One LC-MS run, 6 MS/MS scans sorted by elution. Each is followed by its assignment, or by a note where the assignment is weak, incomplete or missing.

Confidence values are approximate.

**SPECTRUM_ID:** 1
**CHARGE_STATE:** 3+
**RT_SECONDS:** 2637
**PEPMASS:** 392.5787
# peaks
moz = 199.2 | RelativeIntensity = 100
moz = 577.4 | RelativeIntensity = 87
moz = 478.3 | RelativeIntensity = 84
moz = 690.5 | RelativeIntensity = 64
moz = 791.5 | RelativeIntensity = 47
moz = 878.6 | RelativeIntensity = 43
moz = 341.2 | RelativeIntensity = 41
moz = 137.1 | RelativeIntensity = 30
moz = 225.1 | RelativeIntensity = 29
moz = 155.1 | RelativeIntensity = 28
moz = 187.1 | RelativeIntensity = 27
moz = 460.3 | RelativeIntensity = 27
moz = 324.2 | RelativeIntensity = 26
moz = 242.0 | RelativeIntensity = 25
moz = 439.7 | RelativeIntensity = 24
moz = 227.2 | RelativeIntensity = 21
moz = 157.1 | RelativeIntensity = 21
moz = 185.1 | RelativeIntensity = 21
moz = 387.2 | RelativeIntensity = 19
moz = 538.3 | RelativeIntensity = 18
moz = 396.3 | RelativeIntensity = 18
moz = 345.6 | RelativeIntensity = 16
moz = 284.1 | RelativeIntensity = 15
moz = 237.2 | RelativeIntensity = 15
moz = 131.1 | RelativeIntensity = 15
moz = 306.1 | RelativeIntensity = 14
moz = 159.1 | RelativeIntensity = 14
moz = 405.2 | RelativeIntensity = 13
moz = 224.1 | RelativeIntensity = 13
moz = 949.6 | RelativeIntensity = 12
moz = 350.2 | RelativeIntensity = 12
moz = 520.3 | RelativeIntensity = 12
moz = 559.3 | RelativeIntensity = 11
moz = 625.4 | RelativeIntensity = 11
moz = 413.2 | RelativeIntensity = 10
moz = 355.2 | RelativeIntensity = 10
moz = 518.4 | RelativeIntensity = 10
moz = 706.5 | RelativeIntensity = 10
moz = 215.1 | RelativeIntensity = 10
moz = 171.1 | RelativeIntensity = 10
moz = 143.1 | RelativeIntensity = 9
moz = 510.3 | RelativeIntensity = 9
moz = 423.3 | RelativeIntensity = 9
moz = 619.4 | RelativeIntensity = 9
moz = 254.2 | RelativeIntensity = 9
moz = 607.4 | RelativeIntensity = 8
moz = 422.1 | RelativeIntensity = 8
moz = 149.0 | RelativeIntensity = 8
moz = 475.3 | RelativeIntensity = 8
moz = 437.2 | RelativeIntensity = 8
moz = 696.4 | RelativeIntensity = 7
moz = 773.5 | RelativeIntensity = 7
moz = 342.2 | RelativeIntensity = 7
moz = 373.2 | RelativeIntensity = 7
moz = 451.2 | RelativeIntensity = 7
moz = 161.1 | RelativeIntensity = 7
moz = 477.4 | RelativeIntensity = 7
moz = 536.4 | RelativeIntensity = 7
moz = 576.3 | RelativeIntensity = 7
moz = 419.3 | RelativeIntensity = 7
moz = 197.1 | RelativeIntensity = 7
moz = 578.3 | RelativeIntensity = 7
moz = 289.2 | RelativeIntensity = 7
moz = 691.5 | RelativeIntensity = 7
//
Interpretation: LLASTLVHSVK(+8.01) (near certain)
Calculated monoisotopic mass: 1174.7165 Da
Labelled peaks: a2+ (199.2), y5+ (577.4), y4+ (478.3), y6+ (690.5), y7+ (791.5), y8+ (878.6), y3+ (341.2), y1+ (155.1), y4-H2O+ (460.3), y3-NH3+ (324.2), y8++ (439.7), b2+ (227.2), y7++ (396.3), y2-NH3+ (237.2), y9+ (949.6), y5-H2O+ (559.3), y10+++ (355.2), y3++ (171.1), y2+ (254.2), y9++ (475.3), y7-H2O+ (773.5), y5+ isotope (578.3), y5++ (289.2), y6+ isotope (691.5)

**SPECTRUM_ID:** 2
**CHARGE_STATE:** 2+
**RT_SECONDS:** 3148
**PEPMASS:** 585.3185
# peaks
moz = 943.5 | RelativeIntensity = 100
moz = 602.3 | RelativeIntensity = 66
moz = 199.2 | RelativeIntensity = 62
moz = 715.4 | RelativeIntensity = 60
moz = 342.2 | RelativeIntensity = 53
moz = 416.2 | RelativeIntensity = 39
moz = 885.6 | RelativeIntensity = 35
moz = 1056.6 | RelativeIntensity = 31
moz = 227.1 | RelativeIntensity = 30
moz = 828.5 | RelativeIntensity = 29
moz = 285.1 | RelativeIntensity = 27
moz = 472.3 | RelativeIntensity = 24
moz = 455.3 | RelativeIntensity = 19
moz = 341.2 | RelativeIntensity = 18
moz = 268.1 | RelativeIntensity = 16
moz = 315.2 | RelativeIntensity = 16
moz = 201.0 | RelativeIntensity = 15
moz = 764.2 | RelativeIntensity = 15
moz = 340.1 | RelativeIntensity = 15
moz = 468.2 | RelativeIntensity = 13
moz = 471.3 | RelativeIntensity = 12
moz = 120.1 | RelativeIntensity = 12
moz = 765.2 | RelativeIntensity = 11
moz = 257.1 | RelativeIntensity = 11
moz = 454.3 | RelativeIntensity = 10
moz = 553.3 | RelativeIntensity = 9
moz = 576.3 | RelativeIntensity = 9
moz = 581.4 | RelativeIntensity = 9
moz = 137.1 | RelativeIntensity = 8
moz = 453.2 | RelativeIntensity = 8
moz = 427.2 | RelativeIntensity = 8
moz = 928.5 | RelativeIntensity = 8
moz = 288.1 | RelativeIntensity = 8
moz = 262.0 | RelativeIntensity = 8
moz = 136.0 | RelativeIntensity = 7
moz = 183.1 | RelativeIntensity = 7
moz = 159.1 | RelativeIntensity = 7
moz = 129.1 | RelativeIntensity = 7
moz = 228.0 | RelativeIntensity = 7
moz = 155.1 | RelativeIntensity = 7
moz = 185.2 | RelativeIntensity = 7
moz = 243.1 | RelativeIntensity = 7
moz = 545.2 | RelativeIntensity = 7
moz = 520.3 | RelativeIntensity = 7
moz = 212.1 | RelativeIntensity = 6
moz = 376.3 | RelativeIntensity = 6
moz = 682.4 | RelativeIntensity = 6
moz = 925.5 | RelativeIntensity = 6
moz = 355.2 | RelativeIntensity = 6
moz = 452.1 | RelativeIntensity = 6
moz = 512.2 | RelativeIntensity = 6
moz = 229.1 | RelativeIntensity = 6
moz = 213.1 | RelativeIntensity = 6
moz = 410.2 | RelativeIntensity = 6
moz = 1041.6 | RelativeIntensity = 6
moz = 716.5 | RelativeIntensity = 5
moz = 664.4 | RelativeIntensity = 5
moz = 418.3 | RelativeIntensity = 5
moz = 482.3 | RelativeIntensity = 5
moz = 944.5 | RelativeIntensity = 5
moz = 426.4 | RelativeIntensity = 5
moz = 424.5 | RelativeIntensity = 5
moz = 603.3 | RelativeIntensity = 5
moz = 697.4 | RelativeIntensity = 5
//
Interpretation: ILDILGETC(+57.02)K(+8.01) (near certain)
Calculated monoisotopic mass: 1168.6253 Da
Labelled peaks: y8+ (943.5), y5+ (602.3), a2+ (199.2), y6+ (715.4), b3+ (342.2), y3+ (416.2), y9+ (1056.6), b2+ (227.1), y7+ (828.5), y8++ (472.3), b4+ (455.3), y2+ (315.2), parent-H2O++ (576.3), y1-H2O+ (137.1), y1+ (155.1), y4+ (545.2), y8-H2O+ (925.5), y6+ isotope (716.5), y8+ isotope (944.5), y5+ isotope (603.3), y6-H2O+ (697.4)

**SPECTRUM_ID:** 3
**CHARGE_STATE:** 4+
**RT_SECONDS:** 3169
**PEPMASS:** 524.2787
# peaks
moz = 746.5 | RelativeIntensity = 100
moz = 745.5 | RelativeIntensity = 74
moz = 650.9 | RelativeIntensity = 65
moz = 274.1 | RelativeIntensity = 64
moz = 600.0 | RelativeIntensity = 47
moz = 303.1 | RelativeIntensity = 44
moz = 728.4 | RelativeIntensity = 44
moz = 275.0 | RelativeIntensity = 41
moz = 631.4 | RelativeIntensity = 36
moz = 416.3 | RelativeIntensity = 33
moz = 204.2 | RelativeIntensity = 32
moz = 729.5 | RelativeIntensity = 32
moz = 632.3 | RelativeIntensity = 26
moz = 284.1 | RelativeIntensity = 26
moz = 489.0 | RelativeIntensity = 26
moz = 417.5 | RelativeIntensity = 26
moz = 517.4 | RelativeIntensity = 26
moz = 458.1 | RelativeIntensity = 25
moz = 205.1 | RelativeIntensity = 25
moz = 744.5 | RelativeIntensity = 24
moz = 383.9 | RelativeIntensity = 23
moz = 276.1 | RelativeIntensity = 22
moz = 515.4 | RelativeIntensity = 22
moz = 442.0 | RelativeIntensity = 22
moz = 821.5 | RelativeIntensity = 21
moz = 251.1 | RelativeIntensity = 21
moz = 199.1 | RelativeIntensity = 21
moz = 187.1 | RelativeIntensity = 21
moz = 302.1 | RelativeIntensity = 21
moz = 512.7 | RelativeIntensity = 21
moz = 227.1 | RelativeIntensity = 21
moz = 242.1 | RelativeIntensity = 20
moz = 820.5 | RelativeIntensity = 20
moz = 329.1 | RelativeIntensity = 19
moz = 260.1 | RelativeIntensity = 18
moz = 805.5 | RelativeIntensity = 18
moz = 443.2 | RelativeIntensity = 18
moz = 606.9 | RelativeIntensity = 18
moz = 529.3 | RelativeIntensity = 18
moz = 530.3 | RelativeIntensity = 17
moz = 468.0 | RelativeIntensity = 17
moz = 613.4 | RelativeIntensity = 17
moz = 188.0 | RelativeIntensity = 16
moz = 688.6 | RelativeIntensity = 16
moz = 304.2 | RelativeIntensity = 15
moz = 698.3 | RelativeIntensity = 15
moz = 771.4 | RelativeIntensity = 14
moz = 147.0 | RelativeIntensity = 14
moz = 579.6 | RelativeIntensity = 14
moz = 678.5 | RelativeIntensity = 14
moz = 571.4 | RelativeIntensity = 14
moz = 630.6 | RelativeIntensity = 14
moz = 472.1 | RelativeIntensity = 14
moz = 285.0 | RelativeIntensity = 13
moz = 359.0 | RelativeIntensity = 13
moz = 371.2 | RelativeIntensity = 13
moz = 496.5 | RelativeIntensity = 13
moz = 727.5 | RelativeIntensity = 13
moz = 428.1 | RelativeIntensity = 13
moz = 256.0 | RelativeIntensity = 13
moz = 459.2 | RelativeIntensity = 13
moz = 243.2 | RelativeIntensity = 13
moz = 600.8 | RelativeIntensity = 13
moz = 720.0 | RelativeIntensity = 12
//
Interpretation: (+57.02)-VIHLSNLPHSGYSDSAVLK (long shot); or VIH(+57.02)LSNLPHSGYSDSAVLK (long shot)
Too few site-determining ions to place the modification firmly.
Labelled peaks, assuming the first: b3++ (204.2), y5+ (517.4), y14++ (744.5), a2+ or y2-H2O+ (242.1), y2+ (260.1), b11++ (606.9), b12++ (688.6), y1+ (147.0)

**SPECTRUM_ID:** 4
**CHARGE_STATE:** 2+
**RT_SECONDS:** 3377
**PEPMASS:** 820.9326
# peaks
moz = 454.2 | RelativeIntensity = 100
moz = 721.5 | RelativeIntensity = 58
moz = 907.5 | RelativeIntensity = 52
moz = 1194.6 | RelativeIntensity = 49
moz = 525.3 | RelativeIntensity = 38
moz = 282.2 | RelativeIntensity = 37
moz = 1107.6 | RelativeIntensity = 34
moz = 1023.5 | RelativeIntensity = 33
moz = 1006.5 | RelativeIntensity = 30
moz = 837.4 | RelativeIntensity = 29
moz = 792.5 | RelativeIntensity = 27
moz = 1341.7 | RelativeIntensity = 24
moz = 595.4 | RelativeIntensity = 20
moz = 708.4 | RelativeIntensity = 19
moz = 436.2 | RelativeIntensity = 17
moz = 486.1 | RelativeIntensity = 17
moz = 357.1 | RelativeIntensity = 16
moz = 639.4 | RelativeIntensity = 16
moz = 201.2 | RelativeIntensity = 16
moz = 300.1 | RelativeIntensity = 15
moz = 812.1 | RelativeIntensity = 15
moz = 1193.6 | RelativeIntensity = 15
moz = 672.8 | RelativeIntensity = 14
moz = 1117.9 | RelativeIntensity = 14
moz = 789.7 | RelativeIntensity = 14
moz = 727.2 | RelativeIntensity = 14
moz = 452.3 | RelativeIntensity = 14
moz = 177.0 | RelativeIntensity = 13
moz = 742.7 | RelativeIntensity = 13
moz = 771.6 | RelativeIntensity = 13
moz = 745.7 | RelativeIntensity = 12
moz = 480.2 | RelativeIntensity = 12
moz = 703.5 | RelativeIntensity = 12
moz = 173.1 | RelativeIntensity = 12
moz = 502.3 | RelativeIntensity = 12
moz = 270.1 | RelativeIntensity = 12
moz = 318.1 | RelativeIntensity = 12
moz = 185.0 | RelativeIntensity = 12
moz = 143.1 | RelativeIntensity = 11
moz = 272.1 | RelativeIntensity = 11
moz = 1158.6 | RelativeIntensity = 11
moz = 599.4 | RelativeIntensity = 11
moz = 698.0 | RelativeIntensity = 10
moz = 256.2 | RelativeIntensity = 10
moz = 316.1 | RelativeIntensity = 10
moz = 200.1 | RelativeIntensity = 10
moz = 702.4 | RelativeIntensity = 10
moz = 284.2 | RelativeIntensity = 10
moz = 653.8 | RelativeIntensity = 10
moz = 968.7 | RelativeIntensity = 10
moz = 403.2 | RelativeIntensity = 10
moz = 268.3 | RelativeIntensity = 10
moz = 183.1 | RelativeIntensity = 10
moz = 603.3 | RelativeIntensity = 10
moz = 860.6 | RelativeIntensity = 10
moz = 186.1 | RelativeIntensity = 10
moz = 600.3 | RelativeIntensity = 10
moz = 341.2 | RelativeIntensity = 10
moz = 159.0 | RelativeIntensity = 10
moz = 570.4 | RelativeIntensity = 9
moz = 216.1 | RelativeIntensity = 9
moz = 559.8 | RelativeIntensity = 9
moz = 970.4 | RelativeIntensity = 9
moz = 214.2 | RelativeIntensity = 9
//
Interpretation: LSVFSTVDAPVAPSDK(+8.01) (near certain)
Calculated monoisotopic mass: 1639.8549 Da
Labelled peaks: y4+ (454.2), y7+ (721.5), y9+ (907.5), y12+ (1194.6), y5+ (525.3), b3-H2O+ (282.2), y11+ (1107.6), y10+ (1006.5), y8+ (792.5), y13+ (1341.7), y4-H2O+ (436.2), y3+ (357.1), b2+ (201.2), b3+ (300.1), parent-H2O++ (812.1), a2+ (173.1), y2+ (270.1), b2-H2O+ (183.1)

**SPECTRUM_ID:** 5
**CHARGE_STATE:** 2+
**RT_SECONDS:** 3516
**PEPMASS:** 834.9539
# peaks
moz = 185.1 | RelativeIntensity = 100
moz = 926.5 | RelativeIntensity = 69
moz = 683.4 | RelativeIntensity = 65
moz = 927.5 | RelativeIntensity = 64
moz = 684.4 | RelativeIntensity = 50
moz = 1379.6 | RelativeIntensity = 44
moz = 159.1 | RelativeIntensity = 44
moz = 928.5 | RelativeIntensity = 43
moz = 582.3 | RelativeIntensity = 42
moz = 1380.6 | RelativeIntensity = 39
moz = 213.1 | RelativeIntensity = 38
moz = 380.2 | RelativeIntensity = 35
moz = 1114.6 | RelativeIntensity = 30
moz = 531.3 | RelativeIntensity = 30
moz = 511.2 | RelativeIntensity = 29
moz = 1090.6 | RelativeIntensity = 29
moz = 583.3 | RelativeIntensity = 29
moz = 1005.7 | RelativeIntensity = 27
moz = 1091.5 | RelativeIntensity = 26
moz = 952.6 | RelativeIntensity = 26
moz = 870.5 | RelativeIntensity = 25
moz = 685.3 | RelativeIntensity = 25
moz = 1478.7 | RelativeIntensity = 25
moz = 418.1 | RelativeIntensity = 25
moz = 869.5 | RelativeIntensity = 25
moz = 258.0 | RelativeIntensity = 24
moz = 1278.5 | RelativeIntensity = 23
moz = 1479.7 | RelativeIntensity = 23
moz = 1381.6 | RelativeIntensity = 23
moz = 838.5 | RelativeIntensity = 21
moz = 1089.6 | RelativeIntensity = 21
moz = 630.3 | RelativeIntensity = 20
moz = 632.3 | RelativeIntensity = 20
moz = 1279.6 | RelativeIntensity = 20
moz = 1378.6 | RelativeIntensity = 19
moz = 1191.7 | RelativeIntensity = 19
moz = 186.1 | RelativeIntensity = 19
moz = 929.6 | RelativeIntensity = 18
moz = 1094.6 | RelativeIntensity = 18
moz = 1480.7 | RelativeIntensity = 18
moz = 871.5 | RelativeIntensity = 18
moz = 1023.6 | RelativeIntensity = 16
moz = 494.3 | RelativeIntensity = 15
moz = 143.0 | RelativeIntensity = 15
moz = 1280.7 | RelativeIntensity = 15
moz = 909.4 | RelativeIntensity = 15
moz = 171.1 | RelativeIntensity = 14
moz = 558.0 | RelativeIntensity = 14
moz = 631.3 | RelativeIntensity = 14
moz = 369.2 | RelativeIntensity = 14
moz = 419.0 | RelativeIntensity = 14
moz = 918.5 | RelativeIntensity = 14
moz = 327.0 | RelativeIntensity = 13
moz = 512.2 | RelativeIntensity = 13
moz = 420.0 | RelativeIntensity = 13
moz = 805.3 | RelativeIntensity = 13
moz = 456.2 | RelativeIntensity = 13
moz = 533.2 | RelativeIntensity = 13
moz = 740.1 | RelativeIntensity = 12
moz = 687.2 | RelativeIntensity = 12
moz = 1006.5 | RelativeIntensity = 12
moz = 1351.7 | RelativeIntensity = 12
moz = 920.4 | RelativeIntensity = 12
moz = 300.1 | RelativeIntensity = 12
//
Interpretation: VAFGSLAANGPTTLVDK(+8.01) (near certain)
Calculated monoisotopic mass: 1667.8974 Da
Labelled peaks: y9+ (952.6), b10-H2O+ (870.5), y8+ (838.5), y11+ (1094.6), b10-H2O+ isotope (871.5), y10+ (1023.6), a2+ (143.0), b2+ (171.1), y3+ (369.2), y14+ (1351.7), b3-H2O+ (300.1)

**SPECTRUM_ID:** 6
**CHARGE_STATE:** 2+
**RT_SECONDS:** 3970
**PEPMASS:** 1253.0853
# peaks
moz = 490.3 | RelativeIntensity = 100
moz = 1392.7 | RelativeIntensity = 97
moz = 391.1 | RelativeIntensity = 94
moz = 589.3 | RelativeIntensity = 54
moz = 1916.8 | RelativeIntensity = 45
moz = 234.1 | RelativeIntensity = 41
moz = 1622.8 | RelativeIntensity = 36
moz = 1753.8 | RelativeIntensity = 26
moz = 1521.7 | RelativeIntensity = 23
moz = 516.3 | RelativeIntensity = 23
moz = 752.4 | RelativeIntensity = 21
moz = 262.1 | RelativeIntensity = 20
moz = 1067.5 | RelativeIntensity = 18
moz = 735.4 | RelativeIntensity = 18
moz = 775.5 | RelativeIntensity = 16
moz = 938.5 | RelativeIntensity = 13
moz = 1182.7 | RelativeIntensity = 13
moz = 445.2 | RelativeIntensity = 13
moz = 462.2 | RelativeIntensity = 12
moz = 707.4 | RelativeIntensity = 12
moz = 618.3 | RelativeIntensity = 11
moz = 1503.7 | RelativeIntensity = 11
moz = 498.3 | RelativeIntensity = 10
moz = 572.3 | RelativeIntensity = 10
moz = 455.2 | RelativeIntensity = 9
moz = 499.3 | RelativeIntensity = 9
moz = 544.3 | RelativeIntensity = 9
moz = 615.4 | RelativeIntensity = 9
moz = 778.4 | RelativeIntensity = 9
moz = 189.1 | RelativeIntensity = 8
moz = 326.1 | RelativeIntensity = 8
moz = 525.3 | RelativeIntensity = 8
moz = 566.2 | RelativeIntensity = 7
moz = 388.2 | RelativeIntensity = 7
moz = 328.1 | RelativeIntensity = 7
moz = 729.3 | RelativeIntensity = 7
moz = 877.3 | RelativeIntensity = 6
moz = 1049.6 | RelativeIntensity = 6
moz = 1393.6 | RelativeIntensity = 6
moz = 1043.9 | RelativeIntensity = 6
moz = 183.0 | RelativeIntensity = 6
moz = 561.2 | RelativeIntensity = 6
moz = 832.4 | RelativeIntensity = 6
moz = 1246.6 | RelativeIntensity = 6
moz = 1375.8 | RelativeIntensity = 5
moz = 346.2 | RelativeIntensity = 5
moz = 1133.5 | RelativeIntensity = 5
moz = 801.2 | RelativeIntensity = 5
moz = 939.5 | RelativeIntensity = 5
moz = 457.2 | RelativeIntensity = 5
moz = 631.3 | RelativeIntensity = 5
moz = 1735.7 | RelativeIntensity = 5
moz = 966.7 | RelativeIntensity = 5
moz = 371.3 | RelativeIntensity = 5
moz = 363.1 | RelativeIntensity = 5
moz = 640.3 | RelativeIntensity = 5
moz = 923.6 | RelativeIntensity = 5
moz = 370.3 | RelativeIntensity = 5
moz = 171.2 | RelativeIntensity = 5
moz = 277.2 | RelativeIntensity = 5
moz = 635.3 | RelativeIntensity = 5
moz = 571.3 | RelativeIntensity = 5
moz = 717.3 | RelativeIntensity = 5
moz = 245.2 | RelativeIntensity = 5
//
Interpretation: (+57.02)-GFEVVYMTEPIDEYC(+57.02)VQQLK (likely)
Labelled peaks: b4+ (490.3), y11+ (1392.7), b3+ (391.1), b5+ (589.3), y15+ (1916.8), a2+ (234.1), y13+ (1622.8), y14+ (1753.8), y12+ (1521.7), y4+ (516.3), b6+ (752.4), b2+ (262.1), y8+ (1067.5), y6+ (775.5), y7+ (938.5), y9+ (1182.7), a4+ (462.2), y12-H2O+ (1503.7), y4-H2O+ (498.3), b5-NH3+ (572.3), y5+ (615.4), y3+ (388.2), y11+ isotope (1393.6), a5+ (561.2), y11-NH3+ (1375.8), y7+ isotope (939.5), y14-H2O+ (1735.7), y3-NH3+ (371.3), a3+ (363.1), y3-H2O+ (370.3), b5-H2O+ (571.3), b2-NH3+ (245.2)

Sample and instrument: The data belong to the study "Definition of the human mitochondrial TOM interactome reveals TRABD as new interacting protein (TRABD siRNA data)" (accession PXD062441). Sampled organism(s): Homo sapiens. Sample conditions: strain: HEK293 Flp-In T-REx; material: whole cell lysate; medium: SILAC DMEM high glucose with 10% dialyzed FBS; time: 72 h after siRNA transfection; silac mix: TRABD siRNA versus non-targeting siRNA. Peptides were generated by digestion with trypsin. The measurements used Orbitrap Ascend as the mass spectrometer and HCD for fragmentation. Fragment tolerance: 0.5 m/z.